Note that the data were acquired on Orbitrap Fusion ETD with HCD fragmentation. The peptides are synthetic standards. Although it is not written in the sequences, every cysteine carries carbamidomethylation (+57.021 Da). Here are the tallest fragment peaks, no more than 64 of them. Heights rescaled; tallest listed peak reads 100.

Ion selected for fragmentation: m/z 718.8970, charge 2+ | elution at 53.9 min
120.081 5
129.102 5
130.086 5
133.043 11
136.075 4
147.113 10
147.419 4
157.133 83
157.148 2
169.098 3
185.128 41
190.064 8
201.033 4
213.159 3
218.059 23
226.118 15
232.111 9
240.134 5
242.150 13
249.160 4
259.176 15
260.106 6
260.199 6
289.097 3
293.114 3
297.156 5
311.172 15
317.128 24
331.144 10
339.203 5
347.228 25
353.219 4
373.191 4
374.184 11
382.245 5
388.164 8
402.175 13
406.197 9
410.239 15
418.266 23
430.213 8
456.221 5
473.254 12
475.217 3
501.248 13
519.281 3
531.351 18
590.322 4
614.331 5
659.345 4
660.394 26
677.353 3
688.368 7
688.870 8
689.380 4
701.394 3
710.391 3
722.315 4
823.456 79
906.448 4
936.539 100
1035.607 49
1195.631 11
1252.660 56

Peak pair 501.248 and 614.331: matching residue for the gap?
The residue matching the gap of 113.083 is leucine or isoleucine (L/I), residue mass 113.084.

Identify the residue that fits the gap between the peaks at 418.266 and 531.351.
For a gap of 113.085, the match is leucine or isoleucine (L/I), with residue mass 113.084.

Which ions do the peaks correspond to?
147.113 y1, 260.199 y2, 347.228 y3, 418.266 y4, 531.351 y5, 660.394 y6, 823.456 y7, 936.539 y8, 1035.607 y9, 1195.631 y10, 1252.660 y11, 185.128 b2, 242.150 b3, 501.248 b5, 614.331 b6, 129.102 y1-H2O, 130.086 y1-NH3, 157.133 a2, 473.254 a5, 190.064 internal GC-CO, 213.159 internal VL, 218.059 internal GC, 232.111 internal CV-CO, 260.106 internal CV, 293.114 internal YE, 317.128 internal GCV, 331.144 internal LGC, 373.191 internal CVL, 406.197 internal LYE, 430.213 internal LGCV, 519.281 internal LYEL, 133.043 imm C(cam), 136.075 imm Y

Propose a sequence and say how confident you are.
ALGCVLYELASLK
ID confidence: secure, 99%
Alternatives: none found